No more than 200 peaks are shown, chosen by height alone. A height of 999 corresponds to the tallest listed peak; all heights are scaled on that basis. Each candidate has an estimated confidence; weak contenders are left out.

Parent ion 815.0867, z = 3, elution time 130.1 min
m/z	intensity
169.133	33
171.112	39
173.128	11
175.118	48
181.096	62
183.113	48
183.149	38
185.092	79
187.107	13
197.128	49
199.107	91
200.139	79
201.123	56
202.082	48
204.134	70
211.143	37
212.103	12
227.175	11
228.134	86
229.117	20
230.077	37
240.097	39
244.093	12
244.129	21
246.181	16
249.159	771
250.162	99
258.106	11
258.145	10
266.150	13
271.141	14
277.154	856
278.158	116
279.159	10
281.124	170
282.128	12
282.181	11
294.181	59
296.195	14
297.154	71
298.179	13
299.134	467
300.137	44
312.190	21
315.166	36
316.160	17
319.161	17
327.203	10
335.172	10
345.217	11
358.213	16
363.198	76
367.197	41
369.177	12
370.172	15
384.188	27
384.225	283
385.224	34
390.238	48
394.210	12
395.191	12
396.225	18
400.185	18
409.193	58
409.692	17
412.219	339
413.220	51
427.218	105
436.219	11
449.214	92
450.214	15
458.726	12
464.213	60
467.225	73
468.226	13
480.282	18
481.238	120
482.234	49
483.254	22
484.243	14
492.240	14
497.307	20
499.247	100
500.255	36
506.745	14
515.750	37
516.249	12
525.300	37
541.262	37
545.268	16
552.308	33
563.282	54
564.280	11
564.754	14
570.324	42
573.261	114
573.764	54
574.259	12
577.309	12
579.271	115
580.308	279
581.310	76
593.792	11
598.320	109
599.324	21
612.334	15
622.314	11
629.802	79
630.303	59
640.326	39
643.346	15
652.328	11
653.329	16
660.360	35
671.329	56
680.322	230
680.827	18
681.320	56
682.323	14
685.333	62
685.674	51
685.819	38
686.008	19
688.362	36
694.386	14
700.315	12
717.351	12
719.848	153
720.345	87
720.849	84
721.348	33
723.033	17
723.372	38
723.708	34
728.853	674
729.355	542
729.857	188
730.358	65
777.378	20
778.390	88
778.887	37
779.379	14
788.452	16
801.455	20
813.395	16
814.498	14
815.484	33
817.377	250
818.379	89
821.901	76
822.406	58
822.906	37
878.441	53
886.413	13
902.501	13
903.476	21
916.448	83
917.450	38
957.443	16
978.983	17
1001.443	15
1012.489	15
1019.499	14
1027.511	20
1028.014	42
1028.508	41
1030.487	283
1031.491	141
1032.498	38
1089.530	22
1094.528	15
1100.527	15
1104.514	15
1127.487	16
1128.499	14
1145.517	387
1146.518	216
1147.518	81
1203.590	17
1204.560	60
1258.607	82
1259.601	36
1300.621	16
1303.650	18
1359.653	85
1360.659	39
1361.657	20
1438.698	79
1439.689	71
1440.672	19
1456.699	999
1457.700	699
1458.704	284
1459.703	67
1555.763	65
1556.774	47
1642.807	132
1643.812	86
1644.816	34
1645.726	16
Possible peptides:
1) YLLPSNISVPTIN(deam)NVHTSESTR (0.99)
PTMs: deamidation on N13; Molecular formula: C106H171N29O37; Precursor error: -0.3 ppm; Intensity explained: 82%; Bond coverage: 18 of 21; Precursor neutral mass: 2442.238 Da; Stretches of unproven order: Y1-L2, S5-N6, S20-T21
Ions assigned: 169.13 int(VP-CO) | 171.11 int(PT-CO) | 173.13 int(IS-CO) | 175.12 y1 | 181.10 int(PT-H2O) | 183.11 int(IS-H2O) | 183.15 int(LP-CO) | 185.09 int(PS) | 187.11 int(SV) | 197.13 int(VP) | 199.11 int(PT) | 200.14 int(NI-CO) | 201.12 int(IS) | 202.08 int(SN) | 211.14 int(LP) | 227.18 int(LL) | 228.13 int(NI) | 229.12 int(IN(deam)) | 230.08 int(N(deam)N) | 249.16 a2 | 250.16 a2 13C | 277.15 b2 | 278.16 b2 13C | 279.16 b2 13C2 | 281.12 int(PSN-H2O) | 282.13 int(PSN-H2O) 13C | 294.18 int(PTI-H2O) | 297.15 int(SNI-H2O) | 299.13 int(PSN) | 300.14 int(PSN) 13C | 312.19 int(PTI) | 315.17 int(SNI) | 363.20 y3 | 390.24 b3 | 400.19 y7-H2O 2+ | 409.19 y7 2+ | 409.69 y7 2+ 13C | 412.22 int(LPSN) | 413.22 int(LPSN) 13C | 427.22 int(PTIN(deam)) | 458.73 y8 2+ | 492.24 y4 | 499.25 int(PSNIS) | 500.26 int(PSNIS) 13C | 506.75 y9-H2O 2+ | 515.75 y9 2+ | 516.25 y9 2+ 13C | 541.26 int(PTIN(deam)N) | 564.75 y10-NH3 2+ | 573.26 y10 2+ | 573.76 y10 2+ 13C | 579.27 y5 | 598.32 int(PSNISV) | 599.32 int(PSNISV) 13C | 629.80 y11 2+ | 630.30 y11 2+ 13C | 640.33 int(PTIN(deam)NV) | 680.32 y6 | 681.32 y6 13C | 682.32 y6 13C2 | 688.36 b6 | 719.85 y13-H2O 2+ | 720.35 y13-H2O 2+ 13C | 720.85 y13-H2O 2+ 13C2 | 721.35 y13-H2O 2+ 13C3 | 723.03 y20 3+ | 723.37 y20 3+ 13C | 723.71 y20 3+ 13C2 | 728.85 y13 2+ | 729.36 y13 2+ 13C | 729.86 y13 2+ 13C2 | 730.36 y13 2+ 13C3 | 778.39 y14 2+ | 778.89 y14 2+ 13C | 801.46 b7 | 813.40 y15-NH3 2+ | 817.38 y7 | 818.38 y7 13C | 821.90 y15 2+ | 822.41 y15 2+ 13C | 822.91 y15 2+ 13C2 | 878.44 y16 2+ | 916.45 y8 | 917.45 y8 13C | 978.98 y18 2+ | 1012.49 y9-H2O | 1027.51 y19 2+ | 1028.01 y19 2+ 13C | 1028.51 y19 2+ 13C2 | 1030.49 y9 | 1031.49 y9 13C | 1032.50 y9 13C2 | 1145.52 y10 | 1146.52 y10 13C | 1147.52 y10 13C2 | 1258.61 y11 | 1259.60 y11 13C | 1359.65 y12 | 1360.66 y12 13C | 1361.66 y12 13C2 | 1438.70 y13-H2O | 1456.70 y13 | 1457.70 y13 13C | 1458.70 y13 13C2 | 1459.70 y13 13C3 | 1555.76 y14 | 1556.77 y14 13C | 1642.81 y15 | 1643.81 y15 13C | 1644.82 y15 13C2

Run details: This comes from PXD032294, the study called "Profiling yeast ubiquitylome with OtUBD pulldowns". The sample analysed here came from Saccharomyces cerevisiae. Experimental condition: material: whole cell lysate, affinity pulldown eluate; medium: YPD; time: mid-exponential phase. Protein cleavage by trypsin. Acquired on Q Exactive.